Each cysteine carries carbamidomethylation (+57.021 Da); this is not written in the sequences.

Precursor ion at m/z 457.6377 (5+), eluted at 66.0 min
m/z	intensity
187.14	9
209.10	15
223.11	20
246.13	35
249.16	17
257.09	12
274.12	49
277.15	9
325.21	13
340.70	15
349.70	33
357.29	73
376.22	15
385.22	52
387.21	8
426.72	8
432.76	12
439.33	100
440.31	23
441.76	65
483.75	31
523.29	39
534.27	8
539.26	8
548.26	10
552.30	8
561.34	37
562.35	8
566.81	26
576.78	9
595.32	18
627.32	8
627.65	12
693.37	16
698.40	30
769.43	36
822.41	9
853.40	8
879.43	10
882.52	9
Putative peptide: LCLTLHNNEGSYLAHTQGKK
Probability: 0.99
Modified residues: only the fixed ones | Calculated monoisotopic mass: 2283.1430 Da | Cleavages seen: 11 of 19 | Residues whose order the peaks leave open: L1-C2, T4-N7, T16-K20
Fragment assignments: 561.34 = y5 | 698.40 = y6 +H | 349.70 = y6 2+ | 769.43 = y7 +A | 385.22 = y7 2+ | 882.52 = y8 +L | 441.76 = y8 2+ | 523.29 = y9 2+ +Y | 566.81 = y10 2+ +S | 595.32 = y11 2+ +G | 274.12 = b2 +LC | 387.21 = b3 +L | 426.72 = b7 2+ | 483.75 = b8 2+ +N | 548.26 = b9 2+ +E | 576.78 = b10 2+ +G | 340.70 = y6-H2O 2+ | 376.22 = y7-H2O 2+ | 432.76 = y8-H2O 2+ | 539.26 = b9-H2O 2+ | 246.13 = a2 | 209.10 = AH internal | 249.16 = YL-CO internal | 277.15 = YL internal

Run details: The sample was taken from Homo sapiens. The sample: strain: HEK293T; material: cells. Peptides were produced with trypsin as the protease. The fragments were produced by HCD.